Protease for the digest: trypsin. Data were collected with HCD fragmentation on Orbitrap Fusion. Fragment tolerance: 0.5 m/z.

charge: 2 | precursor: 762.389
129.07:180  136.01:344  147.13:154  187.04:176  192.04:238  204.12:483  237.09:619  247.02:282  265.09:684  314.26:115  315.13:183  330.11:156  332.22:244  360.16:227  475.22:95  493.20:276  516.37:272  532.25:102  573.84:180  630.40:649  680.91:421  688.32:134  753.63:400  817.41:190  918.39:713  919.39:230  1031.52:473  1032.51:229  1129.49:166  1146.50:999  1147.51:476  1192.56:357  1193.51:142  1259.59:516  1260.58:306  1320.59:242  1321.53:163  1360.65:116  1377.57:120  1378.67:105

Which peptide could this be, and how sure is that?
YTIDLTERAEQGK (confidence 0.99)

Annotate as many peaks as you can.
1146.50 → y10
918.39 → y8
265.09 → b2
630.40 → y11²⁺
237.09 → a2
1259.59 → y11
204.12 → y2
1147.51 → y10 13C
1031.52 → y9
680.91 → y12²⁺
753.63 → prec-H2O²⁺
1192.56 → b10
1260.58 → y11 13C
247.02 → b2-H2O
493.20 → b4
516.37 → y9²⁺
332.22 → y3
1320.59 → b11
919.39 → y8 13C
1032.51 → y9 13C
360.16 → b3-H2O
817.41 → y7
315.13 → y3-NH3
573.84 → y10²⁺
129.07 → y1-H2O
187.04 → y2-NH3
1129.49 → y10-NH3
1321.53 → b11 13C
147.13 → y1
1193.51 → b10 13C
688.32 → y6
1377.57 → b12
1360.65 → y12
1378.67 → b12 13C
532.25 → y5
475.22 → b4-H2O

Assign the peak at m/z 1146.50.
It is y10 at m/z 1146.50: the last 10 residues (DLTERAEQGK), charge 1+.

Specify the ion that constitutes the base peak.
Identity of m/z 1146.50: y10 - the last 10 residues (DLTERAEQGK), charge 1+.

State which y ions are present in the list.
y1, y2, y3, y5, y6, y7, y8, y9, y10, y11 and y12.